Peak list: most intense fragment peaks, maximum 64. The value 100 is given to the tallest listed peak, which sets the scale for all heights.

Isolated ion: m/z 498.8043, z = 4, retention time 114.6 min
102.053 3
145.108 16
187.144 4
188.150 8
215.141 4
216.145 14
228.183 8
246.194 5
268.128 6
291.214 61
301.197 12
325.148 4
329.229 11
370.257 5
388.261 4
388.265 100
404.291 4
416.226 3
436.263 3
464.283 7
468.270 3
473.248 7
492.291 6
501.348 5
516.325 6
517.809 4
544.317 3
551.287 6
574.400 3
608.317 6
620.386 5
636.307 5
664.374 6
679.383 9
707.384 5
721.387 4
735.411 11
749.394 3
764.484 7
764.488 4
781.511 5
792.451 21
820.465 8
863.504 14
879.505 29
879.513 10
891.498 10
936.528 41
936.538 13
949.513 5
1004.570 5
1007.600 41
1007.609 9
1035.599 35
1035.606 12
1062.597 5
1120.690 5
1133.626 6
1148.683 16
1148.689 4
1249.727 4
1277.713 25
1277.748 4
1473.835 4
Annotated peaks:
  291.214 y1
  388.265 y2
  501.348 y3
  216.145 b1
  329.229 b2
  492.291 b3
  764.488 b4
  879.513 b5
  936.538 b6
  1035.606 b7
  1148.689 b8
  370.257 y2-H2O
  1473.835 b11-H2O
  188.150 a1
  1007.609 a7
  1120.690 a8
  544.317 K[+144.1021]DGV internal
  608.317 YK[+144.1021]DG internal
  664.374 IYK[+144.1021]D internal
  102.053 imm. E
  145.108 whole tag
Best hit: [+144.1021]-AIYK[+144.1021]DGVLELTLPK[+144.1021]
ID confidence: 0.99
Runners-up: none close
Modified residues: an iTRAQ 4-plex tag on the N-terminus, an iTRAQ 4-plex tag on K4 and an iTRAQ 4-plex tag on K14 | Error: -7.6 ppm | Intensity explained: 42% | Bonds covered: 11 of 13 | Protein: Hsp20/alpha crystallin family protein (DN052_07935, A0A2W1KFQ7) | Location: 123-136 | Taxon: Acidithiobacillus ferrooxidans

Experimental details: Source species: Acidithiobacillus ferrooxidans ATCC 53993. Sample conditions: strain: ATCC 53993; material: cells; itraq mix: control (114), adapted to 100 mM CdSO4 (115), 60 min shock in 75 mM CdSO4 (116). Peptides were produced with trypsin as the protease. Instrument: TripleTOF 5600.